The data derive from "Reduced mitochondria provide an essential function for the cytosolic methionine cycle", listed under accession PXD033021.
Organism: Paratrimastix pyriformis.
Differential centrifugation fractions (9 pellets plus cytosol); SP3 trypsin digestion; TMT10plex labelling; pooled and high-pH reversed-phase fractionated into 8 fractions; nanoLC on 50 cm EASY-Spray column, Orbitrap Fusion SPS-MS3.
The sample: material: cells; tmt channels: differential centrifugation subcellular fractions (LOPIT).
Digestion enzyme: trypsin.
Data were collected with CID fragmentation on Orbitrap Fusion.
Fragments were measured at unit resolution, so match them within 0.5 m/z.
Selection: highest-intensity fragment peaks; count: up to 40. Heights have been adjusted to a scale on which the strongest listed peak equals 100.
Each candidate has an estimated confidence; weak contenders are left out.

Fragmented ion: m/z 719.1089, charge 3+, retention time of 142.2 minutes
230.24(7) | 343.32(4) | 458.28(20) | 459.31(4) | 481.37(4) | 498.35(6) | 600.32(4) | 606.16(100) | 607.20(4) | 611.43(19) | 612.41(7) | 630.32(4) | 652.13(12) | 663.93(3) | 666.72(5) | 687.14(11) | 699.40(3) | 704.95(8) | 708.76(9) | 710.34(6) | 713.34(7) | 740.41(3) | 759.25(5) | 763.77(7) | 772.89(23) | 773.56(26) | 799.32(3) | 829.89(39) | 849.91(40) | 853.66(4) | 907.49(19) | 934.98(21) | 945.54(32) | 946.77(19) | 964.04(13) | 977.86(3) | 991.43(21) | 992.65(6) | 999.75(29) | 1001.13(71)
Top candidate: [TMT6plex]-IDTASLDK[TMT6plex]LELPLLR
How sure: 99%
Calculated monoisotopic mass: 2154.3030 Da
Error: +0.9 ppm
Bonds covered: 11 of 14
From protein: Dynein heavy chain 17 (PAPYR_7802, A0ABQ8UEL3)
Taxon: Paratrimastix pyriformis
Neutral mass: 2154.305 Da
Residues the ladder does not order: S5-D7, P12-L13
Assignments:
343.32,b1
458.28,b2
459.31,b2 isotope
481.37,y4-NH3
498.35,y4
606.16,y8 2+
611.43,y5
630.32,b4
652.13,b8 2+
708.76,b9 2+
713.34,p-H2O 3+
740.41,y6
772.89,b10 2+
799.32,y12 2+
829.89,b11 2+
849.91,y13 2+
853.66,y7
907.49,y14 2+
934.98,b13 2+
945.54,b7
991.43,b14 2+